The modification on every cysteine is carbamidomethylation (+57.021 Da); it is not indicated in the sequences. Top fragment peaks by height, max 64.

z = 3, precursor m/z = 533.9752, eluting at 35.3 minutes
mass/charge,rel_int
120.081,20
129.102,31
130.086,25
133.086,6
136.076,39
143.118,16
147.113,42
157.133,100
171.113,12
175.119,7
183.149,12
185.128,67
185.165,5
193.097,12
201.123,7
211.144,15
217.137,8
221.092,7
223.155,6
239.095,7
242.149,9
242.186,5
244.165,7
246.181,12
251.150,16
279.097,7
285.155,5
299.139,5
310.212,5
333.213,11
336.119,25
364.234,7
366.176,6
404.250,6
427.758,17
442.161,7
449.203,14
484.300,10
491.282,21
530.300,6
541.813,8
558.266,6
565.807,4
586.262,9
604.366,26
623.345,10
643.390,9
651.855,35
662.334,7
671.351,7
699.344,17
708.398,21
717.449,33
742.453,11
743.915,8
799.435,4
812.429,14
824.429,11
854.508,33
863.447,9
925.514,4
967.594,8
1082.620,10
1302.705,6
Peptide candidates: {"LALGYDLHLLSASVK": "very strong"}
PTMs: none; Chemical formula: C74H122N18O21; Calculated mass: 1598.9032 Da; Matched intensity: 76%; Cleavages seen: 14 of 14; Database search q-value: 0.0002; Stretches of unproven order: none
Peak identities: [(147.113, "y1 +K"), (246.181, "y2 +V"), (333.213, "y3 +S"), (404.250, "y4 +A"), (491.282, "y5 +S"), (604.366, "y6 +L"), (717.449, "y7 +L"), (854.508, "y8 +H"), (427.758, "y8++"), (967.594, "y9 +L"), (484.300, "y9++"), (1082.620, "y10 +D"), (541.813, "y10++"), (623.345, "y11++ +Y"), (1302.705, "y12 +G"), (651.855, "y12++"), (708.398, "y13++ +L"), (743.915, "y14++ +A"), (185.128, "b2 +LA"), (129.102, "y1-H2O"), (130.086, "y1-NH3"), (157.133, "a2"), (143.118, "LG-CO internal"), (171.113, "LG internal"), (193.097, "GY-CO internal"), (201.123, "LS internal"), (221.092, "GY internal"), (223.155, "LH-CO internal"), (242.149, "ALG internal"), (251.150, "LH internal"), (279.097, "YD internal"), (336.119, "GYD internal"), (364.234, "LHL internal"), (366.176, "DLH internal"), (449.203, "LGYD internal"), (136.076, "imm. Y")]

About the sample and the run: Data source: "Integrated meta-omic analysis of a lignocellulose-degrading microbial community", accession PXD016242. Sample details: organism: SEM1b microbial consortium (Ruminiclostridium thermocellum, Coprothermobacter proteolyticus, Methanothermobacter thermautotrophicus and others); material: cells from culture; medium: spruce cellulose medium; time: 13 h. Digestion was done with trypsin. Tandem mass spectra were obtained on Q Exactive by means of HCD fragmentation.